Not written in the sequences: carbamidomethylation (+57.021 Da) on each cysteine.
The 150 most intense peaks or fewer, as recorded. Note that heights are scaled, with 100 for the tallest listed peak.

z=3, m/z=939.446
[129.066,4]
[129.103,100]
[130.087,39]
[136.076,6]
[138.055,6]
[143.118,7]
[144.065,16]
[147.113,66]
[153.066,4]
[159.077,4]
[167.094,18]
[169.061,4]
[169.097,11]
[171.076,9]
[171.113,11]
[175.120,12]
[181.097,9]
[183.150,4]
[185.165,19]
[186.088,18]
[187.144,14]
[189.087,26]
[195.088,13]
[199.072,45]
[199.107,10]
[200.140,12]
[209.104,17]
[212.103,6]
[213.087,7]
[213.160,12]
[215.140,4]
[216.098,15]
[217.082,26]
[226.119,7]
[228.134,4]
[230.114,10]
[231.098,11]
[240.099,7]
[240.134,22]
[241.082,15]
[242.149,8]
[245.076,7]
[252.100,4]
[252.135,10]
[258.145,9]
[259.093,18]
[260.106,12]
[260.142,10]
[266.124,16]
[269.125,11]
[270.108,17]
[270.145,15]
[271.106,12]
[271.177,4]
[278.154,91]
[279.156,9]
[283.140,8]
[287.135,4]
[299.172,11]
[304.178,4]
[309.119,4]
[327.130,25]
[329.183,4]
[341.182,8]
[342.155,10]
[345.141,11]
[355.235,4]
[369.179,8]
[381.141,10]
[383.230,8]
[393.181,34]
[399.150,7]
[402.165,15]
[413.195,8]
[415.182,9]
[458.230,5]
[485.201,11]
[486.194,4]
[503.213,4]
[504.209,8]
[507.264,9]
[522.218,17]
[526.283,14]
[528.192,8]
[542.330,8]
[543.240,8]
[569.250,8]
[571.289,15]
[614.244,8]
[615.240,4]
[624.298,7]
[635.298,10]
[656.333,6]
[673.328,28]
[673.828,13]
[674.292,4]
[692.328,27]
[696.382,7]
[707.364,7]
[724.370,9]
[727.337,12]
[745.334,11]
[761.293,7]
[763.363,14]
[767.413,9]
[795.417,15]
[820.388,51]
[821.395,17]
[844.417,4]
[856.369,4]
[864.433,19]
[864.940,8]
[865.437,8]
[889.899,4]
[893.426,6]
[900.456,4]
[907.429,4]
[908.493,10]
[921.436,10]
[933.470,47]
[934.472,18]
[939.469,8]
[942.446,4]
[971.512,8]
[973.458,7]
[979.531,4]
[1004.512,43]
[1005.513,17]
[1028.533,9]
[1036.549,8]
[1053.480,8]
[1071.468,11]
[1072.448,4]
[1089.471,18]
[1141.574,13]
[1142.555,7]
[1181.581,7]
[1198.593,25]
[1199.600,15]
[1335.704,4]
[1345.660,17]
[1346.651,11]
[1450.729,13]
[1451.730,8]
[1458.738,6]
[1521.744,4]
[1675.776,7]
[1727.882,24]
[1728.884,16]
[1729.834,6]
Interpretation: DTQGTEEEKAPTALFGHALGAGLEDMK [99%]
Modifications: none | Calculated monoisotopic mass: 2815.3334 Da | Cleavages seen: 19 of 26 | Protein: Microtubule-associated protein (MAP2, A0ABI7YUH5) | Organism: Felis catus
What each peak is:
internal GA	129.066
y1-H2O	129.103
y1-NH3	130.087
internal LG-CO	143.118
y1	147.113
internal GT	159.077
internal GH-CO	167.094
internal AP	169.097
internal LG	171.113
internal PT-H2O	181.097
internal QG	186.088
a2	189.087
internal GH	195.088
b2-H2O	199.072
internal PT	199.107
internal KA	200.140
internal HA	209.104
internal TQ-H2O	212.103
internal TE-H2O	213.087
b2	217.082
internal TQ	230.114
internal TE	231.098
internal EK-H2O	240.134
internal EE-H2O	241.082
internal ALG	242.149
internal ED	245.076
internal APT-H2O	252.135
internal EK	258.145
internal EE	259.093
y2-H2O	260.142
internal GHA	266.124
internal TQG-H2O	269.125
internal APT	270.145
y2	278.154
y2 isotope	279.156
internal TQG	287.135
internal LGAG	299.172
b3-H2O	327.130
internal EKA	329.183
internal APTA	341.182
internal FGH	342.155
b3	345.141
internal PTAL	383.230
y3	393.181
b4	402.165
internal FGHA	413.195
internal GLED	415.182
y9-H2O^2	458.230
b5-H2O	485.201
b5	503.213
y4-H2O	504.209
y4	522.218
y11^2	571.289
b6-H2O	614.244
y13^2	673.328
y13^2 isotope	673.828
y6	692.328
b14-H2O^2	727.337
b7	761.293
y7	763.363
y8	820.388
y8 isotope	821.395
y17^2	864.433
y17^2 isotope	864.940
y17^2 2nd isotope	865.437
y9	933.470
y9 isotope	934.472
b18^2	942.446
y10	1004.512
y10 isotope	1005.513
y20^2	1028.533
b10-H2O	1071.468
b10-NH3	1072.448
b10	1089.471
y11	1141.574
y12	1198.593
y12 isotope	1199.600
y13	1345.660
y14	1458.738
b16	1675.776
y17	1727.882
y17 isotope	1728.884

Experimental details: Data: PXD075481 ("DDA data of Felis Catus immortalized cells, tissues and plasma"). Species: Felis catus. Resource study building a PeptideAtlas of the domestic cat proteome from immortalized feline cell lines, several tissues and serum using DDA proteomics. Tissues come from a single healthy cat, acquired as technical replicate runs; the aim is identification coverage, not comparison between groups. Proteins were subjected to digestion with trypsin. The fragmentation method was HCD, and the measurements were made on Q Exactive HF.